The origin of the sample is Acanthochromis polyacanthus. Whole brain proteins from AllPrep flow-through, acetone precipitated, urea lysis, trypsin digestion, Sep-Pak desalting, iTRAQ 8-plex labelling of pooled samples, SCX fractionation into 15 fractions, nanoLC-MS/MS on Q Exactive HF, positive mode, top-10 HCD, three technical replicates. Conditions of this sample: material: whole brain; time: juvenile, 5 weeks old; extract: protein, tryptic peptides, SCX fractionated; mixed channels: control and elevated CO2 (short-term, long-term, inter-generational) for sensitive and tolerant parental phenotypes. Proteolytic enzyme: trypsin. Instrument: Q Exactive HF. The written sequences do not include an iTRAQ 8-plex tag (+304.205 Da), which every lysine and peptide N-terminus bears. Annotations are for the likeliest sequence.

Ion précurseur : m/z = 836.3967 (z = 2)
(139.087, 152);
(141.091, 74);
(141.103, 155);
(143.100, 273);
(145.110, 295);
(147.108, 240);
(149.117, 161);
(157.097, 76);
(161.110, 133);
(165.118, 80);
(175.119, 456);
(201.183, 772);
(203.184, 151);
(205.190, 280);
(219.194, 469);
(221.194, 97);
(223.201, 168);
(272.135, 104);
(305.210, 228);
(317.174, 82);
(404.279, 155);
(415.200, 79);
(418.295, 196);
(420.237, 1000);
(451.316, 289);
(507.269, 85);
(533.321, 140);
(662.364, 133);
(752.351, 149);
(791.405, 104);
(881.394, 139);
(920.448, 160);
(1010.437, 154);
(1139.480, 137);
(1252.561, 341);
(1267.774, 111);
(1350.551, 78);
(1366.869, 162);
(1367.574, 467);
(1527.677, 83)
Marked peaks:
175.119  y1 +R
507.269  y4 +AFN
752.351  y6 +MN
881.394  y7 +E
1010.437  y8 +E
1139.480  y9 +E
1252.561  y10 +L
420.237  b1 +D
533.321  b2 +L
662.364  b3 +E
791.405  b4 +E
920.448  b5 +E
272.135  y2-NH3
305.210  whole tag
Leading candidate: DLEEEMNAFNR, 0.99
PTMs: only the fixed ones
Formula: C63[13C]7H110N19[15N]O25S
Monoisotopic mass: 1670.7877 Da
Bond coverage: 7 of 10
Protein's organism: Acanthochromis polyacanthus
Observed mass: 1670.779 Da
Residues the ladder does not order: M6-N7, A8-N10